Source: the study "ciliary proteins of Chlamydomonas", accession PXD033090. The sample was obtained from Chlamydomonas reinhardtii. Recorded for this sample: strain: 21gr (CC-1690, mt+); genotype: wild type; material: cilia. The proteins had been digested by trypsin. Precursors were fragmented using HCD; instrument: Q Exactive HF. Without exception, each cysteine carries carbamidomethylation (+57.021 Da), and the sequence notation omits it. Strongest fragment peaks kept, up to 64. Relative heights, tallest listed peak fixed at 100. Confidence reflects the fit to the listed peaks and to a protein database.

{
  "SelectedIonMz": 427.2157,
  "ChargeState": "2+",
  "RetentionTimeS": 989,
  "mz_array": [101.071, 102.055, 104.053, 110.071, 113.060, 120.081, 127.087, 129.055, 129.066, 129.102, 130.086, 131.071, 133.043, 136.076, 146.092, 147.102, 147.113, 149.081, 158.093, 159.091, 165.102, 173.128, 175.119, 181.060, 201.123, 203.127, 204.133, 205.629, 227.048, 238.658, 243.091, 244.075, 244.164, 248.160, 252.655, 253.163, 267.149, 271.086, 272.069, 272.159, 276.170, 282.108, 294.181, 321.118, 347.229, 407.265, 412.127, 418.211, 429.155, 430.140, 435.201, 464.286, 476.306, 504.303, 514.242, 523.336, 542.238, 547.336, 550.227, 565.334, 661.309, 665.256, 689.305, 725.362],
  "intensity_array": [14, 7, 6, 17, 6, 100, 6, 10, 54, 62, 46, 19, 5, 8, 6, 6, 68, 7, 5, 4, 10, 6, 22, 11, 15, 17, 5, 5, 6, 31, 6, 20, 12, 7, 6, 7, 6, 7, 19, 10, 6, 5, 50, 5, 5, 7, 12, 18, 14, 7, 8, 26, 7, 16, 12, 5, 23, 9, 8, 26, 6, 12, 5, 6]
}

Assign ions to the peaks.
Imm-F at 120.081, y1 at 147.113, y1-H2O at 129.102, y2 at 294.181, y1-NH3 at 130.086, y5 at 565.334, y4 at 464.286, b5-H2O at 542.238, b2-NH3 at 272.069, prec-H2O(2+) at 418.211, a1 at 101.071, b4-H2O at 429.155, int. TGL at 272.159, y3 at 407.265, b4-NH3 at 430.140, b2-H2O at 271.086, y6 at 725.362, y2-H2O at 276.170, Imm-C(cam) at 133.043, b6-H2O at 689.305

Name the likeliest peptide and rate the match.
QCTGLFK (0.99)